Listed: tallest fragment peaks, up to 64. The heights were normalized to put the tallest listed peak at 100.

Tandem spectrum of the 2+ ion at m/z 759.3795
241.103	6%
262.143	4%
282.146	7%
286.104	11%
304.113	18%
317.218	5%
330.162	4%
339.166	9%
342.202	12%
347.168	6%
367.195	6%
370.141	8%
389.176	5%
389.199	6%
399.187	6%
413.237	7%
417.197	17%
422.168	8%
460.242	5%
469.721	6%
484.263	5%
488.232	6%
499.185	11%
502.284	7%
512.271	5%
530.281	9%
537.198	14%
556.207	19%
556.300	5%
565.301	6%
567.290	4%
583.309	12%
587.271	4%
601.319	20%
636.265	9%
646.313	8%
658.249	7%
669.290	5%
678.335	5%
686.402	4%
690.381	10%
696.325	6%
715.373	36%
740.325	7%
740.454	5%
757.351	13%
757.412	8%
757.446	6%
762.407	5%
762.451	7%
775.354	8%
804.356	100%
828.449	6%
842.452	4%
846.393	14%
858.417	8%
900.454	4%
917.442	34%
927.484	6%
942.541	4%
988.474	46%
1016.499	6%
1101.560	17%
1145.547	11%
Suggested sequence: STDLLALPAVDC[Carbamidomethyl]DK
Estimated probability: 0.99
Close rivals: none
PTMs: carbamidomethylation on C12
Calculated monoisotopic mass: 1516.7443 Da
Share of listed intensity explained: 54%
Peaks accounted for: y7 (804.356), y9 (988.474), y8 (917.442), b6 (601.319), b3 (304.113), b4 (417.197), y10 (1101.560), y4 (537.198), b6-H2O (583.309), internal DLL (342.202), b3-H2O (286.104), b5 (530.281), y5 (636.265), y3 (422.168), internal PAVDC[Carbamidomethyl]D (658.249), internal DLLA (413.237), a5 (502.284), b4-H2O (399.187), a4 (389.199), b5-H2O (512.271), y2 (262.143)

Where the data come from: The sample was obtained from Arabidopsis thaliana. Experimental condition: extract: IgG bead affinity purification, in-gel tryptic digest. Digestion was done with trypsin. The peptides were measured on maXis.